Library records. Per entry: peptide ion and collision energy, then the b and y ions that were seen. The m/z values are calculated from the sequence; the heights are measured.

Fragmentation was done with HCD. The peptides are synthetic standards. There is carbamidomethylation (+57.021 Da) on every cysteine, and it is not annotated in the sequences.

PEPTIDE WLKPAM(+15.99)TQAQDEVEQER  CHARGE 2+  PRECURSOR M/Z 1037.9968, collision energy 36
175.119 46 y1
300.171 38 b2
432.220 50 y3
561.263 33 y4
660.331 42 y5
789.374 100 y6
888.415 23 y15++
904.401 44 y7
1032.459 49 y8
1103.496 71 y9
1231.555 45 y10
1332.603 57 y11
1415.662 36 b12
1647.728 24 y14

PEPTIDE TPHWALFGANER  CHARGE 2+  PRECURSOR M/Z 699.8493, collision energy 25
199.108 1 b2
336.167 5 b3
489.242 1 y4
522.246 3 b4
532.270 1 y9++
546.263 5 y5
593.283 2 b5
600.799 100 y10++
649.325 4 y11++
693.331 6 y6
706.367 1 b6
806.416 7 y7
877.453 22 y8
1063.532 15 y9
1200.591 3 y10

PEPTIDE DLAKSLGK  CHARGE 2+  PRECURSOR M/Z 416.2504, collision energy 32
147.113 72 y1
204.134 26 y2
229.118 38 b2
300.155 7 b3
302.195 16 y6++
317.218 15 y3
358.737 17 y7++
404.250 39 y4
532.345 34 y5
603.382 100 y6

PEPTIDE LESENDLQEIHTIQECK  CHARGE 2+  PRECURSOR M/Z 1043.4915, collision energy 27
147.113 6 y1
243.134 19 b2
307.143 60 y2
330.166 9 b3
436.186 23 y3
459.209 6 b4
564.245 62 y4
573.251 7 b5
677.329 28 y5
688.278 31 b6
699.856 8 y11++
757.369 6 y12++
778.376 50 y6
801.362 11 b7
814.391 26 y13++
878.912 11 y14++
915.435 100 y7
922.428 80 y15++
929.421 17 b8
970.439 5 b16++
986.949 11 y16++
1028.519 43 y8
1058.464 20 b9
1157.562 51 y9
1171.548 14 b10
1285.620 39 y10
1308.607 21 b11
1398.705 29 y11
1409.654 16 b12
1513.732 12 y12
1522.738 15 b13
1627.774 12 y13
1650.797 13 b14
1779.840 13 b15
1843.849 5 y15

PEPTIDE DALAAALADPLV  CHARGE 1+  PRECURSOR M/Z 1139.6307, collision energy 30
187.071 4 b2
300.155 29 b3
328.223 28 y3
371.193 40 b4
442.230 60 b5
443.250 5 y4
513.267 100 b6
626.351 32 b7
697.388 8 b8